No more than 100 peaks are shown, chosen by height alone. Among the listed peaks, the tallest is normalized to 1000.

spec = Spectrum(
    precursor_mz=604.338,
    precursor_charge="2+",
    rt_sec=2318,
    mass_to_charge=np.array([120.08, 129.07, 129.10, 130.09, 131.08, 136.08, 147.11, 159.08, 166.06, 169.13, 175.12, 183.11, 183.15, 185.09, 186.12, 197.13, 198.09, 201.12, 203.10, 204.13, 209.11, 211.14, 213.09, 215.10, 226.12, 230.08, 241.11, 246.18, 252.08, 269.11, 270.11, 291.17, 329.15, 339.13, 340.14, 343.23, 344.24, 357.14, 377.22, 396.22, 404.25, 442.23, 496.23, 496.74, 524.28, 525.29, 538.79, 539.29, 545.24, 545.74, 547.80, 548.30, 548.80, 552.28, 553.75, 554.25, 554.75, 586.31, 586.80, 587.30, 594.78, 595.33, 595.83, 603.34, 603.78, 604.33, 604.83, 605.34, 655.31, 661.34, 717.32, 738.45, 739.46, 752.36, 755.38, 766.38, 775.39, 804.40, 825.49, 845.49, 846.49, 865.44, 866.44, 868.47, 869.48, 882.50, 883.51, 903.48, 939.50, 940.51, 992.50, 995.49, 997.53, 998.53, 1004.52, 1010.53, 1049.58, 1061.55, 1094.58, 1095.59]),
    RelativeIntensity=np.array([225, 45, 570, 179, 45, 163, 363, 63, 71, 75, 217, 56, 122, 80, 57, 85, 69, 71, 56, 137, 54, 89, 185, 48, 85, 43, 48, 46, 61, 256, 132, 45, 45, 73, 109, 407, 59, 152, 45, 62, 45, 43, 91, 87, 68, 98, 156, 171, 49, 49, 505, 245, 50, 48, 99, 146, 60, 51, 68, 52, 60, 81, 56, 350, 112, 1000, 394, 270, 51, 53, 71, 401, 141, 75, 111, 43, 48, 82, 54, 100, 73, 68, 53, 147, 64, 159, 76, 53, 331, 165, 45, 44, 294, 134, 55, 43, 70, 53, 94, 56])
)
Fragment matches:
147.11 y(1)
246.18 y(2)
343.23 y(3)
738.45 y(8)
825.49 y(9)
882.50 y(10)
997.53 y(11)
1094.58 y(12)
547.80 y(12) 2+
211.14 b(2)
766.38 b(9)
865.44 b(10)
129.10 y(1)-H2O
130.09 y(1)-NH3
538.79 y(12)-H2O 2+
539.29 y(12)-NH3 2+
183.15 a(2)
595.33 precursor-H2O 2+
270.11 internal PDG
357.14 internal PDGS
396.22 internal PAAGV
344.24 y(3) 13C
548.30 y(12) 2+ 13C
548.80 y(12) 2+ 13C2
595.83 precursor-H2O 2+ 13C
739.46 y(8) 13C
866.44 b(10) 13C
883.51 y(10) 13C
998.53 y(11) 13C
Proposed sequence: LPDGSPAAGVPVK - 99%
Modified residues: none | Formula: C54H90N14O17 | Monoisotopic mass: 1206.6608 Da | Matched intensity: 39% | Bonds covered: 9 of 12 | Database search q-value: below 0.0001 | Taxon: Dicentrarchus labrax | Observed mass: 1206.661 Da | Order not shown by the fragments: P6-G9
Looks chimeric with: GTGFGIRDLSGK (2+), giving b(2) 159.08, y(2) 204.13, y(3) 291.17, y(4) 404.25, b(8) 804.40, y(8) 845.49, b(10) 1004.52, y(10) 1049.58

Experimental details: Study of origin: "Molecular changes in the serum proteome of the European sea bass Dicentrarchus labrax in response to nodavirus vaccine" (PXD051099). The biological material was derived from Dicentrarchus labrax. Experimental condition: material: blood serum. The enzyme used for digestion was trypsin. These spectra were measured on Orbitrap Exploris 480.